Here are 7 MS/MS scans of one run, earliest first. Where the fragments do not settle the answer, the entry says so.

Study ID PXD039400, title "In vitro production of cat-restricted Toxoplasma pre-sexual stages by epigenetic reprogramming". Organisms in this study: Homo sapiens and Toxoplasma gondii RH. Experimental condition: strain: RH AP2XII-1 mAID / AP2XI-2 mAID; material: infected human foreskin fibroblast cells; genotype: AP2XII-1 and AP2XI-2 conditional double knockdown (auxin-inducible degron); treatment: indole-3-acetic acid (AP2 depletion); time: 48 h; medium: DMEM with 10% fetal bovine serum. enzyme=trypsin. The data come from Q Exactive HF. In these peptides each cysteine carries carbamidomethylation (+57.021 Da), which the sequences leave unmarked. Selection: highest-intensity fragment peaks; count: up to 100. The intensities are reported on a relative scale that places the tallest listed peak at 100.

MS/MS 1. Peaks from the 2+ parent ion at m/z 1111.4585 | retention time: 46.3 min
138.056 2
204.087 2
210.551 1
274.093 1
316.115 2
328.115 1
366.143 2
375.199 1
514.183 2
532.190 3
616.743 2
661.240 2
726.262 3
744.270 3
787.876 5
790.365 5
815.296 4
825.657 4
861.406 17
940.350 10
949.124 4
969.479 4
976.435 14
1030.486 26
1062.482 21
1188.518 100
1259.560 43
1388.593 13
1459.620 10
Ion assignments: 316.115 b3, 328.115 PDD internal, 375.199 y3, 514.183 b5-H2O, 532.190 b5, 661.240 b6, 744.270 b7-H2O, 790.365 y7, 815.296 b8-H2O, 861.406 y8, 976.435 y9, 1188.518 y11, 1259.560 y12, 1388.593 y13, 1459.620 y14
Peptide: DAEDTETAEAPDDAGETQAER as its M+1 isotope
Probability: 99%
Explained intensity: 71%; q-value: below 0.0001

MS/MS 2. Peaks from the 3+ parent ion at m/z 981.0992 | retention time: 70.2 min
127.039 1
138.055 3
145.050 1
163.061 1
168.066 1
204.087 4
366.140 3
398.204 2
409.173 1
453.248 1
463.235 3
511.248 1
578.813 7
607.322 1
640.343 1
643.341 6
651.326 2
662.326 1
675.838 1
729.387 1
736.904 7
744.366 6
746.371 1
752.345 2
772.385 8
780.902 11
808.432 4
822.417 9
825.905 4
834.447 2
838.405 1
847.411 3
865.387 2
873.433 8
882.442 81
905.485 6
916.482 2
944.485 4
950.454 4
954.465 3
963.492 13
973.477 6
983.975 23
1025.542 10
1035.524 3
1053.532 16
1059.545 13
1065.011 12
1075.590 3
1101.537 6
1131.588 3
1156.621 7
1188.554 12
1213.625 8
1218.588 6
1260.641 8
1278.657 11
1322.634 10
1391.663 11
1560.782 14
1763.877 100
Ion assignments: 453.248 y11^2, 578.813 y14^2, 607.322 y15^2, 808.432 y10, 905.485 y11, 1059.545 y13, 1156.621 y14, 1213.625 y15
Peptide: CPAFPN[Deamidated]SCTCTQDSVGPPGPPGPAGGPGAK as its M+2 isotope
Probability: 40%
Not ruled out: CPAFPNSCTCTQ[Deamidated]DSVGPPGPPGPAGGPGAK as its M+2 isotope - 10%; CPAFPNSCTCTQDSVGPPGPPGPAGGPGAK as its M+3 isotope - 5%

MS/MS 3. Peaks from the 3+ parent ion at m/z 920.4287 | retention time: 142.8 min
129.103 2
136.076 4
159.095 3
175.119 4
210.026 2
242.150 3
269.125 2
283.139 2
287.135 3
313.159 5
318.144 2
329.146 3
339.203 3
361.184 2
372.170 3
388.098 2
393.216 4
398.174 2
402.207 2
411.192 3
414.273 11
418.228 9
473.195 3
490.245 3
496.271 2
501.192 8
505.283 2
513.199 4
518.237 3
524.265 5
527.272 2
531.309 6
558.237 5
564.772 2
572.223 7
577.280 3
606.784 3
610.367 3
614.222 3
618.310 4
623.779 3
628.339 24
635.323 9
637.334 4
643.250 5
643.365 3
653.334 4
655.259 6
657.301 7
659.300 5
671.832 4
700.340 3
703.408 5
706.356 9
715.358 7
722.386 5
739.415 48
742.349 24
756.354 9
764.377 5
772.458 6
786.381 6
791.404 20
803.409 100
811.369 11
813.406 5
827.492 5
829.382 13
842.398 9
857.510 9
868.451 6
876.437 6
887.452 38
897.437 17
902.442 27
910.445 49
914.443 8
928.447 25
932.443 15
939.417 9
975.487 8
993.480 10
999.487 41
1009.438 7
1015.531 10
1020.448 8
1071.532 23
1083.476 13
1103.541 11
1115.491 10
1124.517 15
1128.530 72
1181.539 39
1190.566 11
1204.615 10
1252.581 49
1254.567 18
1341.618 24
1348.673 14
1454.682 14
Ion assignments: no ion series assigned
Peptide: unknown

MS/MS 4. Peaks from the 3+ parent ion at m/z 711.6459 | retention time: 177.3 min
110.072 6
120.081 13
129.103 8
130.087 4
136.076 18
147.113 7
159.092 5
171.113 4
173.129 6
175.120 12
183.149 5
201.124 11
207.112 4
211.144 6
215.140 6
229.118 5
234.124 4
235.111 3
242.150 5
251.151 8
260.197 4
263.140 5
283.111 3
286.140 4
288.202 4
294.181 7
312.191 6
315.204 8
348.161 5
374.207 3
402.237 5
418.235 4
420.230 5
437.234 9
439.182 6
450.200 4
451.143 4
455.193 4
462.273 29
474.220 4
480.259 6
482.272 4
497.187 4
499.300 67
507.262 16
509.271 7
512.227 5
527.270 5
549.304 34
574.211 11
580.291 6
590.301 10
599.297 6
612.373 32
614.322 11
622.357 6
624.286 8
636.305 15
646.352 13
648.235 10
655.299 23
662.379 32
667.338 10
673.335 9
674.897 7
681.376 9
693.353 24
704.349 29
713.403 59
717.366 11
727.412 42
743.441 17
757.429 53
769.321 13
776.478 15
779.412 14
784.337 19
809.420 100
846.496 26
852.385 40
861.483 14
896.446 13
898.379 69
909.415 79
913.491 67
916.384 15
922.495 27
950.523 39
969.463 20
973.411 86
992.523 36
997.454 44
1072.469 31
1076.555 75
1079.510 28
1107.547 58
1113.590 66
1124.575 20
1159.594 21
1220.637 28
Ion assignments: 110.072 imm. H, 120.081 imm. F, 129.103 y1-H2O, 130.087 y1-NH3, 136.076 imm. Y, 147.113 y1, 159.092 imm. W, 251.151 b2, 260.197 y2, 420.230 y3, 437.234 b3, 507.262 y4, 590.301 y5-CH4SO, 655.299 b4, 769.321 y6, 784.337 b5, 898.379 b6, 909.415 y8-CH4SO, 916.384 y7, 969.463 a7, 973.411 y8, 997.454 b7
Peptide: IHWW[Dioxidation]ENVYGFDM[Oxidation]SCIK
Probability: 80%
Not ruled out: IHW[Dioxidation]WENVYGFDM[Oxidation]SCIK - 10%

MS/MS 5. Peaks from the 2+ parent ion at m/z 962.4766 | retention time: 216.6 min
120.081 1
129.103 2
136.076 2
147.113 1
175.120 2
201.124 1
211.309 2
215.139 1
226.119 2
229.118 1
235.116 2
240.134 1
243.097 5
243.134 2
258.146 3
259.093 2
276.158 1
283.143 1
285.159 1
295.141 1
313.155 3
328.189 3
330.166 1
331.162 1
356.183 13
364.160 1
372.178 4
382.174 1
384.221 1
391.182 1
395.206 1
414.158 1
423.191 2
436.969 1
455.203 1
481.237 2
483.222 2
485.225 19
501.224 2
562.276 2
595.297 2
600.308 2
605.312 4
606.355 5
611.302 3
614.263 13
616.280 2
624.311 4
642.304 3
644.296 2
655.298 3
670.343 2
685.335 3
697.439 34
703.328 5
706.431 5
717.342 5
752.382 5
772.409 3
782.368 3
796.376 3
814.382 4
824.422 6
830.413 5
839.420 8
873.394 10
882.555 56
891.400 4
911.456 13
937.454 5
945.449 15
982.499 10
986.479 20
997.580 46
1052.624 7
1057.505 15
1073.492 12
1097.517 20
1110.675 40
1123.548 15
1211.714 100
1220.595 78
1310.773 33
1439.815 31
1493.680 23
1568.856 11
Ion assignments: 120.081 imm. F, 129.103 a2, 147.113 y1, 226.119 b3-H2O, 258.146 y2-H2O, 276.158 y2, 313.155 b4-H2O, 330.166 TLD internal, 331.162 b4, 382.174 FSF internal, 391.182 y3, 483.222 FSFT internal, 485.225 y8-NH3^2, 562.276 y9^2, 605.312 y5, 685.335 b7-H2O, 703.328 b7, 752.382 y6, 782.368 b8-H2O, 839.420 y7, 937.454 b9, 986.479 y8, 1123.548 y9, 1220.595 y10, 1493.680 y12
Peptide: VGSSVSWPHFSFTLDEK as its M+1 isotope
Probability: 99%
Explained intensity: 26%; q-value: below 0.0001

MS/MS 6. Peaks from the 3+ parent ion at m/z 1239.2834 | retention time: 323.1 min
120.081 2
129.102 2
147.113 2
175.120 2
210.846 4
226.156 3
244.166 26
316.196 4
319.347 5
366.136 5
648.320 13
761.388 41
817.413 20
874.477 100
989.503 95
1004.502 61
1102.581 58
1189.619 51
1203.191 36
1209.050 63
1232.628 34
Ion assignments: 120.081 imm. F, 129.102 y1-H2O, 147.113 y1, 226.156 y2-H2O, 244.166 y2, 648.320 b5, 761.388 b6, 874.477 b7, 989.503 b8, 1102.581 b9, 1189.619 b10
Peptide: RSEFQLIDLSDDGFCTLLLENGETKDDLMLPK as its M+3 isotope
Probability: 75%
Not ruled out: RSEFQLIDLSDDGFCTLLLEN[Deamidated]GETKDDLMLPK as its M+2 isotope - 10%

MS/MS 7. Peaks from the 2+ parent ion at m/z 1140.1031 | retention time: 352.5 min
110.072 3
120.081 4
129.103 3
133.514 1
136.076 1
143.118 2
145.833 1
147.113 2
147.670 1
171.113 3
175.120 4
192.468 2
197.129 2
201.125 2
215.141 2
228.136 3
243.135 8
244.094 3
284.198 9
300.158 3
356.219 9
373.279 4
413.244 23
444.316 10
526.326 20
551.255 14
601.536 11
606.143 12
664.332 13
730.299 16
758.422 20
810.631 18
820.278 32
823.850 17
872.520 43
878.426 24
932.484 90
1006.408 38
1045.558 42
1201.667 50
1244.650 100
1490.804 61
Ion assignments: 120.081 imm. F, 129.103 y1-H2O, 143.118 a2, 147.113 y1, 171.113 b2, 215.141 LE-CO internal, 243.135 LE internal, 244.094 EN internal, 284.198 b3, 356.219 LEL internal, 373.279 y3, 413.244 b4, 444.316 y4, 526.326 b5, 872.520 y8, 1045.558 y18-H2O^2, 1244.650 y11, 1490.804 y13
Peptide: AVLELFDFVENEATQQALLK as its M+1 isotope
Probability: 99%
Explained intensity: 48%; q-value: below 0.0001